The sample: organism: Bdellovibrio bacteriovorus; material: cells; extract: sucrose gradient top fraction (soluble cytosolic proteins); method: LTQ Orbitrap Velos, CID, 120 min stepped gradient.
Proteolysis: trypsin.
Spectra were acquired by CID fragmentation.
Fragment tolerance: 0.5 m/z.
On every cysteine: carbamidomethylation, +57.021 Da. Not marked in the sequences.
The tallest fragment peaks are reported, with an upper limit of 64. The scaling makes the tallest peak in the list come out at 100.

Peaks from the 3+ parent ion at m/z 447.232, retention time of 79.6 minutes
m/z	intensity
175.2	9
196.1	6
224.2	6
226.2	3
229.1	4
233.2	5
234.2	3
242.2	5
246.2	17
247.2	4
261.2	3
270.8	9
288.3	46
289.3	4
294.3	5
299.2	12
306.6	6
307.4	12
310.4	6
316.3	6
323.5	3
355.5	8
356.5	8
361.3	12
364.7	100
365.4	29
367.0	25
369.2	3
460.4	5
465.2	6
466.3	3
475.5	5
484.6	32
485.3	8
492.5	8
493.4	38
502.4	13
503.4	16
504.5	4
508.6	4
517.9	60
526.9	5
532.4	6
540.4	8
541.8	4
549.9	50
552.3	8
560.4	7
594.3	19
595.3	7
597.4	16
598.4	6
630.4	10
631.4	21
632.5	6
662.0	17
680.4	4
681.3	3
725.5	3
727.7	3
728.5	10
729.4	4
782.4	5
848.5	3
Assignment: QLLQEMGHDLR, 99%
PTMs: none | Chemical formula: C56H94N18O18S | Intensity explained: 55% | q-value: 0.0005 | Protein's organism: Bdellovibrio bacteriovorus
Ion assignments:
* 175.2 = y1
* 288.3 = y2
* 540.4 = y4
* 270.8 = y4++
* 597.4 = y5
* 299.2 = y5++
* 728.5 = y6
* 364.7 = y6++
* 493.4 = y8++
* 549.9 = y9++
* 367.0 = y9+++
* 242.2 = b2
* 526.9 = b9++
* 224.2 = b2-H2O
* 594.3 = b5-H2O
* 517.9 = b9-H2O++
* 595.3 = b5-H2O M+1
* 598.4 = y5 M+1
* 729.4 = y6 M+1